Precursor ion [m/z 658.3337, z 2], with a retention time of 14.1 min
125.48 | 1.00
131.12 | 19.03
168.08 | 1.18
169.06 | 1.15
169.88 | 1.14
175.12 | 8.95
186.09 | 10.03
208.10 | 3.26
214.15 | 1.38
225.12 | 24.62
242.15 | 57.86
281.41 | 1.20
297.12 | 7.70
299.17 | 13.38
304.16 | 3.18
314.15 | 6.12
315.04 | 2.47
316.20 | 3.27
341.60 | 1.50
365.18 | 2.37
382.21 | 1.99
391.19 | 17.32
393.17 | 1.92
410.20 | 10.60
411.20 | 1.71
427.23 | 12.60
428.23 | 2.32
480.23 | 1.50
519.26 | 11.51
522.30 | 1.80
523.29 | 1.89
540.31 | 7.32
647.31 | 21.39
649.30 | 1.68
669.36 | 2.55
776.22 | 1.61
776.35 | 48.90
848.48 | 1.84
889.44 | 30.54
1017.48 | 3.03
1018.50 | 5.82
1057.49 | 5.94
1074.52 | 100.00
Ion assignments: 175.12 y1; 304.16 y2; 391.19 y3; 519.26 y4; 647.31 y5; 776.35 y6; 889.44 y7; 1074.52 y9; 242.15 b2; 299.17 b3; 427.23 b4; 540.31 b5; 669.36 b6; 1057.49 y9-17; 225.12 b2-17; 410.20 b4-17; 522.30 b5-18; 523.29 b5-17; 214.15 a2; 186.09 int QG; 314.15 int QGQ
Putative peptide: IQGQIEQQSER (0.99)
PTMs: none; Chemical formula: C53H90N18O21; Theoretical neutral mass: 1314.6528 Da; Share of listed intensity explained: 85%; Bonds covered: 9 of 10; Source protein: Beta-taxilin (TXLNB, Q8N3L3); Measured neutral mass: 1314.653 Da; Stretches of unproven order: I1-Q2

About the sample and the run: Sample source (organism): Homo sapiens. Fragmentation was carried out by HCD.